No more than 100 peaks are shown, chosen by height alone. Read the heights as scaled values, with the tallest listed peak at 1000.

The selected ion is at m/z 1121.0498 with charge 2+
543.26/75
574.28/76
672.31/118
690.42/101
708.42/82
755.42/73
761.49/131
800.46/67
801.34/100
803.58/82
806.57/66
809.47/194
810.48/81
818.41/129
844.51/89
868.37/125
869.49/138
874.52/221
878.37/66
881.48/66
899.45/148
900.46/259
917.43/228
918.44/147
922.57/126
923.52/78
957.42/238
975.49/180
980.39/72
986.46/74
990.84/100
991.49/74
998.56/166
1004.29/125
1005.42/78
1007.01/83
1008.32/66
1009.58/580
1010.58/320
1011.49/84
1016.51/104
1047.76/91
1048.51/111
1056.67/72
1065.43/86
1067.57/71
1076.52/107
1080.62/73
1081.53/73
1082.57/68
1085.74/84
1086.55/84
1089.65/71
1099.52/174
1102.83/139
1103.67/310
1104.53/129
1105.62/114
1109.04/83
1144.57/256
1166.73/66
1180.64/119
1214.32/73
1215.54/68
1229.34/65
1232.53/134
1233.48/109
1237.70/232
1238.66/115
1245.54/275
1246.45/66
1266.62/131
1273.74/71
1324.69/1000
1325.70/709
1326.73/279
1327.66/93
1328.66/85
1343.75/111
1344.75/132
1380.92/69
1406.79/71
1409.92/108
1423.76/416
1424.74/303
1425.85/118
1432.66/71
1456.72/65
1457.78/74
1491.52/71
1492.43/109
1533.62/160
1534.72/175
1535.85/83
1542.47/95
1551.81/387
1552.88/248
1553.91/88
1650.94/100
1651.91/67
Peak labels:
mz,ion
708.42,y6
809.47,y7 +T
922.57,y8 +L
1009.58,y9 +S
1237.70,y11 +DI
1324.69,y12 +S
1423.76,y13 +V
1551.81,y14 +Q
1650.94,y15 +V
818.41,b7
917.43,b8 +V
1004.29,b9 +S
1232.53,b11 +DI
1432.66,b13 +SL
1533.62,b14 +T
991.49,y9-18
1406.79,y13-17
672.31,b6-18
800.46,b7-18
801.34,b7-17
899.45,b8-18
900.46,b8-17
986.46,b9-18
690.42,y6-18 or b6
810.48,y7 isotope
918.44,b8 isotope
923.52,y8 isotope
1005.42,b9 isotope
1010.58,y9 isotope
1233.48,b11 isotope
1238.66,y11 isotope
1325.70,y12 isotope
1424.74,y13 isotope
1552.88,y14 isotope
1651.91,y15 isotope
Proposed sequence: WSSDDVQVSDISLTDYIAVK (0.90)
Modifications: none; Calculated mass: 2240.0849 Da; Error: +0.1 ppm; Explained intensity: 50%; Bonds covered: 9 of 19; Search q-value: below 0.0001; Precursor neutral mass: 2240.085 Da; Residues whose order the peaks leave open: W1-D5, D10-I11, D15-K20

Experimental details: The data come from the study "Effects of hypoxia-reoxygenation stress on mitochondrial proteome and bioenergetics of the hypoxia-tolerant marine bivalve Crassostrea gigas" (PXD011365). The sample was taken from Magallana gigas. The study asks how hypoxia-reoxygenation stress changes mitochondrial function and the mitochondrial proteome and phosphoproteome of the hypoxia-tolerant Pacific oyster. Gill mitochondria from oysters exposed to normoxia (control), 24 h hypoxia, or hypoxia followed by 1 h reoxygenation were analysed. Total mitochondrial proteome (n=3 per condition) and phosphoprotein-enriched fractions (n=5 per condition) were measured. Sample conditions: material: gill mitochondria; extract: phosphoprotein-enriched mitochondrial proteins. Digestion was done with trypsin. MS2 resolution: low (0.5 m/z tolerance).